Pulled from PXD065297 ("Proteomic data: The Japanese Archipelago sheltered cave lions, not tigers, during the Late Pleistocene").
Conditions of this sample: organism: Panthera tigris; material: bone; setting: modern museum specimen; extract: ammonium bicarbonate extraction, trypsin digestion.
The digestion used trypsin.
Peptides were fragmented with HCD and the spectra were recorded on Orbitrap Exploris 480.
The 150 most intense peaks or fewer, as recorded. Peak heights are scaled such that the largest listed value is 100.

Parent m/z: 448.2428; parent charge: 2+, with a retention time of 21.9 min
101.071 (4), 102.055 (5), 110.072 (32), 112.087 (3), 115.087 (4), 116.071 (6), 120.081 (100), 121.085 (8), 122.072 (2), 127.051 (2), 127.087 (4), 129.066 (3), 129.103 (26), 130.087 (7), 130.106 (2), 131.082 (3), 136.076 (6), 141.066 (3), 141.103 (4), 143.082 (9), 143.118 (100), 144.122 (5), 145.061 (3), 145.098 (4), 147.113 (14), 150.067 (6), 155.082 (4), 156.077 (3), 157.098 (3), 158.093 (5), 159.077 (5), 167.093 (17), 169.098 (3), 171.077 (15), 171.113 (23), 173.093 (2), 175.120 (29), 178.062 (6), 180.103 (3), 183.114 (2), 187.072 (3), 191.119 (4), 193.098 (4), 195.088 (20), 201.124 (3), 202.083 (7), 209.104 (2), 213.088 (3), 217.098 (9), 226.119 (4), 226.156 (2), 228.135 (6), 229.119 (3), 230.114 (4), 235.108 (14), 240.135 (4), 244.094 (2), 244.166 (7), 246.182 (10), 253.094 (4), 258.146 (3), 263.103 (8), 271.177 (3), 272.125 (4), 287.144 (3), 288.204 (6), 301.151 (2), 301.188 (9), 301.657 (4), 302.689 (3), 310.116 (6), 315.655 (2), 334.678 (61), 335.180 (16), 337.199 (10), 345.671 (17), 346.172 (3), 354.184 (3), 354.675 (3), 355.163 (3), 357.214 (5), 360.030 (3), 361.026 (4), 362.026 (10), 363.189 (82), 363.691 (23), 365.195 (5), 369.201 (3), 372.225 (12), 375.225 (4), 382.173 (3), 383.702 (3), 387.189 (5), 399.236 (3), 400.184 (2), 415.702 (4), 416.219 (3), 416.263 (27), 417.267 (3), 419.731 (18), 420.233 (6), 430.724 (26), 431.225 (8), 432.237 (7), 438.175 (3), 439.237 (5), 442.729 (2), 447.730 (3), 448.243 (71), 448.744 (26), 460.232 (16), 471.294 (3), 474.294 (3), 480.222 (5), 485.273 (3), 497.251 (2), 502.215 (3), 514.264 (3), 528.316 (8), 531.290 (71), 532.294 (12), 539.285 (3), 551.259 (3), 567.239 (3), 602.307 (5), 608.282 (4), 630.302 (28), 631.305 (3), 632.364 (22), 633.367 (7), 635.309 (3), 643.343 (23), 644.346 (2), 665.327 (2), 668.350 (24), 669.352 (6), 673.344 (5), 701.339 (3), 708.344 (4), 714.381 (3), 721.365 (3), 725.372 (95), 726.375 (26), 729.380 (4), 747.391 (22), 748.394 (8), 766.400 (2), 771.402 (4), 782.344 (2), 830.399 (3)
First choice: GLGHDQLR - favoured, 70% / GLGDHQLR - outside chance, 5%
Two adjacent residues could be the other way round.
Precursor neutral mass: 894.471 Da
Annotated peaks, assuming the first:
y1: 175.120
y2: 288.204
y3: 416.263
y4: 531.290
y5: 668.350
y5(2+): 334.678
y6: 725.372
y6(2+): 363.189
y7(2+): 419.731
b2: 171.113
b3: 228.135
b4: 365.195
b5: 480.222
b6: 608.282
b7: 721.365
y1-NH3: 158.093
y2-NH3: 271.177
y3-NH3: 399.236
y4-NH3: 514.264
y6-NH3: 708.344
y6-H2O(2+): 354.184
y6-NH3(2+): 354.675
a2: 143.118
a4: 337.199
parent-H2O(2+): 439.237
parent(2+): 448.243
internal GH-CO: 167.093
internal GH: 195.088
internal DQ: 244.094
internal HD: 253.094
internal GHD: 310.116
internal GHDQ: 438.175
imm Q: 101.071
imm H: 110.072
imm R-NH3: 112.087
a2 M+1: 144.122
y5(2+) M+1: 335.180
y6(2+) M+1: 363.691
y3 M+1: 417.267
y7(2+) M+1: 420.233
parent(2+) M+1: 448.744
y4 M+1: 532.294
y5 M+1: 669.352
y6 M+1: 726.375